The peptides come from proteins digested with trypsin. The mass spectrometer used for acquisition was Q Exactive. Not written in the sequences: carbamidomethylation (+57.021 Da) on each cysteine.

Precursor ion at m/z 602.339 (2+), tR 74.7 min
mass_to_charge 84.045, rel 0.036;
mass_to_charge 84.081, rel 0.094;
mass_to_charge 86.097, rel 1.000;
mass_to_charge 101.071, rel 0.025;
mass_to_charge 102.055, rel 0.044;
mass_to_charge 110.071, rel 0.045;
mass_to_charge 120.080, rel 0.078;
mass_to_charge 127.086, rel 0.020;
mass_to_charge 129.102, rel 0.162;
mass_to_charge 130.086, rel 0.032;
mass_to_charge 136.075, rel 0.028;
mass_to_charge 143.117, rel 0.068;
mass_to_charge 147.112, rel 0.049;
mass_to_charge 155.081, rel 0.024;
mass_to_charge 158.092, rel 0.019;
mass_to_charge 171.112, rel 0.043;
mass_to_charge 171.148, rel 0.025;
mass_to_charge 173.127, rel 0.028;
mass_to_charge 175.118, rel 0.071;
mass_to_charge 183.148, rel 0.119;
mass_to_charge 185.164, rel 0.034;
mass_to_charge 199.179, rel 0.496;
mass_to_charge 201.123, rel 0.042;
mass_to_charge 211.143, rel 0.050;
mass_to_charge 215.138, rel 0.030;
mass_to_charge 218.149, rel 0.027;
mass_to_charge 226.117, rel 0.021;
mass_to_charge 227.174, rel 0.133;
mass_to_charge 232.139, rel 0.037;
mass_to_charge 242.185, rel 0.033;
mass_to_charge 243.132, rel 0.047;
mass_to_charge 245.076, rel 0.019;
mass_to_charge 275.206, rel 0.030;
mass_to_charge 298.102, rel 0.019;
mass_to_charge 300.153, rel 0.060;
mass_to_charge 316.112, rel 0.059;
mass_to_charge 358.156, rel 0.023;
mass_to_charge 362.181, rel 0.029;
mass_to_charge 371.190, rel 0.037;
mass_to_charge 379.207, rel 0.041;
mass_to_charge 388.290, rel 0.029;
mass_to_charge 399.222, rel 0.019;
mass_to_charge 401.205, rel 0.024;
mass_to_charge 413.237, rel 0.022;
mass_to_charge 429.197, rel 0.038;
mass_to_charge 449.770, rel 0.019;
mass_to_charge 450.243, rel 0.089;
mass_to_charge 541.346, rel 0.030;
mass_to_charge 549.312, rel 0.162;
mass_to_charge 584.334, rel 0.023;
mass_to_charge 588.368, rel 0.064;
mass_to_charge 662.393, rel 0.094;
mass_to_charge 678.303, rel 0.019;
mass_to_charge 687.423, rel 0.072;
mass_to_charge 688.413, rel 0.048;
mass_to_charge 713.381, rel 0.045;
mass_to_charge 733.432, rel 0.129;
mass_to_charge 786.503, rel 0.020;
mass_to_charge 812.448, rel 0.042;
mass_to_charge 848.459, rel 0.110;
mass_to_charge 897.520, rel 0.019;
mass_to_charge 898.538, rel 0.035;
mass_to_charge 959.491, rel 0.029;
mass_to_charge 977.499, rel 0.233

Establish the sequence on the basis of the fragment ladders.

The precursor ion (m/z 602.339, charge 2+) has a neutral mass of 1202.663 Da.

The y series is read from the C-terminus and starts from water plus a proton (19.018):
y1 175.118: +156.100 = R
y2 232.139: +57.021 = G
y3 379.207: +147.068 = F
y4 450.243: +71.036 = A
y5 549.312: +99.069 = V
y6 662.393: +113.081 = L/I
y7 733.432: +71.039 = A
y8 848.459: +115.027 = D
y9 977.499: +129.040 = E
What is left from the last y ion to MH+: 226.17 = a gap consistent with L/I + L/I

These steps get as far as (226.17 Da)EDALVAFGR, leaving the gaps open. L = Leu or Ile.

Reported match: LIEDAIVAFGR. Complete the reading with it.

226.17 Da is LI, whose residues add up to 226.168.
The whole peptide comes to 1202.666 Da, against 1202.663 measured.

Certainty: 99%
Peak assignments:
mz,ion
86.097,immonium L/I
199.179,a2
977.499,y9
549.312,y5
227.174,b2
733.432,y7
848.459,y8
662.393,y6
450.243,y4
120.080,immonium F
175.118,y1
143.117,int(VA-28)
300.153,int(DAI)
316.112,int(EDA)
243.132,int(IE)
102.055,immonium E
171.112,int(VA)
379.207,y3
429.197,int(IEDA)
232.139,y2
84.045,immonium E-18
215.138,int(IE-28)
959.491,y9-18
362.181,y3-17
245.076,int(ED)
298.102,int(EDA-18)
158.092,y1-17
399.222,int(DAIV)